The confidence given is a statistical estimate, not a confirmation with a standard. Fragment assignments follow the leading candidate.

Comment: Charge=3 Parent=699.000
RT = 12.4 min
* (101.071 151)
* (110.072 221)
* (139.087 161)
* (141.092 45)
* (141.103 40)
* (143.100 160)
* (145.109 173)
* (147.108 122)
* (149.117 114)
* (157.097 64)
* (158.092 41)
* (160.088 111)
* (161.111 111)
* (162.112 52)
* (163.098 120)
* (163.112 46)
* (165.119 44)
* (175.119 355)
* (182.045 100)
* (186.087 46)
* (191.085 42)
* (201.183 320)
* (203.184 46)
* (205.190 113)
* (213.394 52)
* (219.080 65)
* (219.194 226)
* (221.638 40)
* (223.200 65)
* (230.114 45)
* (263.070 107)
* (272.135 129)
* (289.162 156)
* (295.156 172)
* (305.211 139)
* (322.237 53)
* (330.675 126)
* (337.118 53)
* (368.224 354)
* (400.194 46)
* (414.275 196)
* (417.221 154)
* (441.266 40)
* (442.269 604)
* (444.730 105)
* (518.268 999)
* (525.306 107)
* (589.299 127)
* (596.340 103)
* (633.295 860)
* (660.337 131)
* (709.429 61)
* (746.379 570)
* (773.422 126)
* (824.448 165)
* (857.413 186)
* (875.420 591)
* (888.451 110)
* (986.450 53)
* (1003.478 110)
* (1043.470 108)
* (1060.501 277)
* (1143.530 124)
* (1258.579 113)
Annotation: y4 = 518.27; y5 = 633.30; b1 = 442.27; y7 = 875.42; y6 = 746.38; y1 = 175.12; y9 = 1060.50; immonium H = 110.07; a1 = 414.28; y7-H2O = 857.41; b2++ = 295.16; y2 = 289.16; y3 = 417.22; immonium Q = 101.07; whole tag = 305.21; b3 = 660.34; y2-NH3 = 272.14; b2 = 589.30; b4 = 773.42; b3++ = 330.68; y10-CH4SO = 1143.53; y8 = 1003.48; b5 = 888.45; y9-NH3 = 1043.47; b2-CH4SO = 525.31; int(DM[Oxidation]) = 263.07; b5++ = 444.73; b3-CH4SO = 596.34; int(M[Oxidation]A) = 219.08; b4-CH4SO = 709.43; y8-NH3 = 986.45; y3-NH3 = 400.19; int(GQ) = 186.09; int(TQ) = 230.11; int(M[Oxidation]A-CO) = 191.09; y1-NH3 = 158.09; b1++ = 221.64
Putative peptide: [iTRAQ8plex]-HM[Oxidation]ALDM[Oxidation]GQEIDTQNR, probability 99%
Modified residues: an iTRAQ 8-plex tag on the N-terminus, oxidation on M2 and oxidation on M6; Explained intensity: 71%; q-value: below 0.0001; Order taken from the database: none

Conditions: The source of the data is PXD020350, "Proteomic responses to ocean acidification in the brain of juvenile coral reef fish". The biological source of the sample is Acanthochromis polyacanthus. The sample: material: whole brain; time: juvenile, 5 weeks old; extract: protein, tryptic peptides, SCX fractionated; mixed channels: control and elevated CO2 (short-term, long-term, inter-generational) for sensitive and tolerant parental phenotypes. The peptides come from proteins digested with trypsin. Instrument = Q Exactive HF.